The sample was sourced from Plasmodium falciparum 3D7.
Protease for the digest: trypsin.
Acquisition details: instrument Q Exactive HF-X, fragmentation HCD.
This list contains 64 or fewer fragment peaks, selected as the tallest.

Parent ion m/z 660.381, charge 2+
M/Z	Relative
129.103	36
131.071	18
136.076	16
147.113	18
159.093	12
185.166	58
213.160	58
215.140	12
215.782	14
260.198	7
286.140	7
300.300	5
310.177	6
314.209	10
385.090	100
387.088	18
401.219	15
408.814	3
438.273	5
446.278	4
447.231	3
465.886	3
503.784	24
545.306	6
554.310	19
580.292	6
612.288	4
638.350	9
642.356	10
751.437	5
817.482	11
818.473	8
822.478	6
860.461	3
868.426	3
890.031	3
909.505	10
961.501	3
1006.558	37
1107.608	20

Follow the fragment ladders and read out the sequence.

The precursor ion (m/z 660.381, charge 2+) has a neutral mass of 1318.747 Da.

The y-ion series, read from the C-terminus, with a start of 19.018 (water plus a proton):
y1 147.113: +128.095 = K
y2 310.177: +163.064 = Y
y3 438.273: +128.096 = K
y5 638.350: +200.077 = possibly A + E, or C + P
y6 751.437: +113.087 = L/I
y7 822.478: +71.041 = A
y8 909.505: +87.027 = S
y9 1006.558: +97.053 = P
y10 1107.608: +101.050 = T
The whole peptide (MH+) lies 212.15 above the last y ion, matching possibly L/I + V

From the N-terminus, the b series, with one proton (1.007) as its origin:
b2 213.160: +212.153 = possibly L/I + V
b3 314.209: +101.049 = T

From these steps alone: [212.153]TPSAL[200.077]KYK. L = Leu or Ile.

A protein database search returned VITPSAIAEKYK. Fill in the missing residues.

212.153: VI, 212.152 by calculation
200.077: AE, 200.080 by calculation
The peptide's calculated mass is 1318.750 Da.

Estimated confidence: 0.99
Explained peaks: 129.103 (y1-H2O) | 136.076 (immonium Y) | 147.113 (y1) | 185.166 (a2) | 213.160 (b2) | 215.140 (int(IT)) | 286.140 (int(TPS)) | 310.177 (y2) | 314.209 (b3) | 438.273 (y3) | 503.784 (y9^2) | 545.306 (y10-H2O^2) | 554.310 (y10^2) | 638.350 (y5) | 751.437 (y6) | 822.478 (y7) | 909.505 (y8) | 1006.558 (y9) | 1107.608 (y10)